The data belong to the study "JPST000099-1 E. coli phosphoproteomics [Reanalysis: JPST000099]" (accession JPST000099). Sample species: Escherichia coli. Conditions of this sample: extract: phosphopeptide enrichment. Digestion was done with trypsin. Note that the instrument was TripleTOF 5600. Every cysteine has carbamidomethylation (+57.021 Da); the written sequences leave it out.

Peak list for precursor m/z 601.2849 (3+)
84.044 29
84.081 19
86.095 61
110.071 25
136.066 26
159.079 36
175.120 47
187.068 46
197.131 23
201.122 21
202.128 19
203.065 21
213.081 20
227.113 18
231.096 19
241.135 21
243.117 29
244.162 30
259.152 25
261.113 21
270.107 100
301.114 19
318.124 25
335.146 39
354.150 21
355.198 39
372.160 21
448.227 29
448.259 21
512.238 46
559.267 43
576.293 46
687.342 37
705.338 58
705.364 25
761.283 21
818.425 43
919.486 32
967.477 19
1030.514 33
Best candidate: GEGQPGDIETLEQLCR [0.90]
PTMs: only the fixed ones
Calculated mass: 1800.8312 Da
Precursor error: +0.9 ppm
Matched intensity: 53%
Backbone bonds with an ion: 7 of 15
Protein: NADH-quinone oxidoreductase subunit F (nuoF, P31979)
Neutral mass: 1800.833 Da
Labelled peaks:
  270.107 int PGD
  86.095 imm(L/I)
  705.338 y5
  175.120 y1
  512.238 int PGDIE
  576.293 y4
  187.068 b2
  559.267 y4-NH3
  818.425 y6
  335.146 y2
  159.079 a2
  1030.514 y8-H2O
  448.227 y3
  84.044 imm(E-H2O)
  318.124 y2-NH3